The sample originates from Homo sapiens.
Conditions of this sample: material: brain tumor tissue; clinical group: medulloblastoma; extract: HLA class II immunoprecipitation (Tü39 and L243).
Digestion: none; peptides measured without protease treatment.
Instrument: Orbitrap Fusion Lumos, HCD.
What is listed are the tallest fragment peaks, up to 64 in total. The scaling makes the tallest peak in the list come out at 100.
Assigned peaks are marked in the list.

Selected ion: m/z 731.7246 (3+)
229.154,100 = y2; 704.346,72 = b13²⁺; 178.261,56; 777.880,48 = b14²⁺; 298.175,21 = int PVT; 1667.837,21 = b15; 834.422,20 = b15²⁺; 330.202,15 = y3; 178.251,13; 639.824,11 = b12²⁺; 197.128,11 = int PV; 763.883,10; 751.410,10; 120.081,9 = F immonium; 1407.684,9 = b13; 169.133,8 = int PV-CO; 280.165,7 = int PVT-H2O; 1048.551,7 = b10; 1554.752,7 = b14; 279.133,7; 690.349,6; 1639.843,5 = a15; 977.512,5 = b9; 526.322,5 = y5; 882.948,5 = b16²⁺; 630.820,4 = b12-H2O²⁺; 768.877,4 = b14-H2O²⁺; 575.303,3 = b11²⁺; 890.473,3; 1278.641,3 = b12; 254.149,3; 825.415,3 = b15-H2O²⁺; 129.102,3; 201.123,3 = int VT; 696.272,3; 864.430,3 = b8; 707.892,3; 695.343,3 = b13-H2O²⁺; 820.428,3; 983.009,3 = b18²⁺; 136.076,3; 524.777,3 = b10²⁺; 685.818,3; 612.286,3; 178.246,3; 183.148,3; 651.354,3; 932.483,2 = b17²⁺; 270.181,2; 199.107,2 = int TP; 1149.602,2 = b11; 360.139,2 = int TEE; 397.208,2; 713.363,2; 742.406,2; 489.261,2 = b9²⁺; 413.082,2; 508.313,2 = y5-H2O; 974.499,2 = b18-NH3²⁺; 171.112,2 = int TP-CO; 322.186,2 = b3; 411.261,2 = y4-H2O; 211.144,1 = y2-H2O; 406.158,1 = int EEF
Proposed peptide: LAHGERAELATEEFLPVTPI (secure)
Formula: C99H157N25O31
Calculated mass: 2192.1477 Da
Mass error: +1.9 ppm
Bond coverage: 12 of 19
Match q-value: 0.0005
Source protein: 26S proteasome non-ATPase regulatory subunit 2 (PSMD2, Q13200)
Position in protein: 874-893
Organism: Homo sapiens
Observed mass: 2192.152 Da
Residues whose order the peaks leave open: L1-H3, G4-E8, P19-I20